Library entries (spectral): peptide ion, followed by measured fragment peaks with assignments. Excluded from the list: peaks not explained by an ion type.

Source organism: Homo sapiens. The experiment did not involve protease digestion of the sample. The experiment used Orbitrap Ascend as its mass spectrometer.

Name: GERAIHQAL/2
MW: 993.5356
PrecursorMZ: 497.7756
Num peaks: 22
110.07 5 imm(H)
132.10 3 y1
200.10 3 QA internal
203.14 3 y2
266.12 2 HQ internal
313.19 5 y3-H2O
331.20 2 y3
343.17 3 b3
414.21 2 b4
423.72 2 b8-NH3²⁺
468.26 4 y4
488.77 2 prec-H2O²⁺
509.28 3 b5-H2O
527.29 12 b5
636.36 22 a6
664.35 53 b6
764.42 8 a7
775.38 3 b7-NH3
792.41 86 b7
835.46 9 a8
863.45 54 b8
994.54 100 prec
Certainty: 0.99